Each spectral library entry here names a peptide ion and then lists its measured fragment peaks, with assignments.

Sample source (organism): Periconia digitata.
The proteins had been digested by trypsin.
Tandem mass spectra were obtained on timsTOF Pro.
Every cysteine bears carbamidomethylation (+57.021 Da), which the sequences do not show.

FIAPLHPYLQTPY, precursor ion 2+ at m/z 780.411
233.16	4	a2
261.15	4	?
279.13	37	y2
332.19	4	b3
380.18	18	y3
579.25	3	?
585.30	5	?
650.84	3	?
651.39	7	a6
676.36	4	?
679.39	12	b6
689.87	5	b12++
720.32	3	?
740.37	3	?
773.40	3	?
789.45	4	?
849.46	4	?
881.44	6	y7
920.49	4	?
932.49	5	?
939.50	4	b8
950.50	10	?
953.52	3	?
1021.54	11	?
1052.58	10	b9
1054.59	5	?
1152.66	4	?
1180.64	30	b10
1210.62	6	y10-H2O
1228.63	16	y10
1237.66	8	?
1253.68	4	?
1262.67	5	?
1263.68	21	b11-H2O
1281.69	100	b11
1299.66	10	y11
1360.73	3	b12-H2O
1541.78	37	?
1559.81	30	precursor
1562.74	4	?
ID confidence: high, 99%

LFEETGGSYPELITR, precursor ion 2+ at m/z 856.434
390.19	4	?
417.23	3	?
457.28	2	?
491.24	4	?
502.33	6	y4
515.27	3	?
519.23	12	b4
545.22	3	?
602.27	4	b5-H2O
603.28	6	?
620.28	7	b5
656.36	4	?
677.30	4	b6
728.42	38	y6
734.33	4	b7
791.36	3	y14-NH3++
804.37	3	?
821.37	8	b8
847.42	4	precursor-H2O++
891.49	20	y7
900.43	5	?
911.42	3	?
938.48	3	?
958.48	3	?
966.41	8	b9-H2O
978.52	4	y8
984.43	8	b9
1035.55	14	y9
1036.54	3	?
1092.56	43	y10
1113.58	8	?
1193.61	26	y11
1224.66	3	?
1322.65	3	y12
1330.67	2	?
1419.69	2	?
1434.60	2	?
1451.68	15	y13
1694.83	24	?
1711.85	100	precursor
ID confidence: fairly high, 90%